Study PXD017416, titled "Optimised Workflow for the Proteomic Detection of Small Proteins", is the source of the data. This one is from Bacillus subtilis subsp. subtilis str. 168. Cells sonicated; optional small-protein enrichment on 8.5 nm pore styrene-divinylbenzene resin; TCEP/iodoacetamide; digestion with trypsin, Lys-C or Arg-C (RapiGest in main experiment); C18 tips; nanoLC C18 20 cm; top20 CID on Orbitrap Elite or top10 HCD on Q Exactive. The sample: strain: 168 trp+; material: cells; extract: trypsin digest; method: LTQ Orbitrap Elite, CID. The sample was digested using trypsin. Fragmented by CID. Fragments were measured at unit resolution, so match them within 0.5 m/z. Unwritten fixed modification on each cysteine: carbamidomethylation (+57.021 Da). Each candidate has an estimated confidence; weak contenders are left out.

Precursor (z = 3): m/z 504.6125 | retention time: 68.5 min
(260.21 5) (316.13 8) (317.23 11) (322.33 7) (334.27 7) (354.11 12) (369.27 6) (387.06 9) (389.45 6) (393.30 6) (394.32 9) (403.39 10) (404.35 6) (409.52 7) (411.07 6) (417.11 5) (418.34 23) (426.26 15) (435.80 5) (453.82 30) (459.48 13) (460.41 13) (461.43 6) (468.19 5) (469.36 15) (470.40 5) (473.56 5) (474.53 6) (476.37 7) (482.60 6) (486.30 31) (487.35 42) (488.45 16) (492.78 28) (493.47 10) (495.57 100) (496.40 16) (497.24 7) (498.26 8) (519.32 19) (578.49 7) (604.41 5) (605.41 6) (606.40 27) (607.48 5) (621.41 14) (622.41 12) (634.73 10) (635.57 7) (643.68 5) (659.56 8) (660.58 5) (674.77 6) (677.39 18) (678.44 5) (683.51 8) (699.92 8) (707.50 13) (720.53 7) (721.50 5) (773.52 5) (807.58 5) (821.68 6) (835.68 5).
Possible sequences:
* IHITLEQASPQFK - confident
Modifications: none | Calculated mass: 1510.8144 Da | Matched intensity: 25% | Bond coverage: 6 of 12 | From protein: Uncharacterized isomerase YfhB (yfhB, O31570) | Position in protein: 116-128 | Observed mass: 1510.816 Da
Fragment annotation: 354.11 is b6 2+, 394.32 is y7-H2O 2+, 403.39 is y7 2+, 418.34 is b7 2+, 453.82 is b8 2+, 519.32 is y4, 578.49 is b5, 606.40 is y5, 607.48 is y5 13C, 677.39 is y6, 678.44 is y6 13C, 699.92 is y12 2+, 707.50 is b6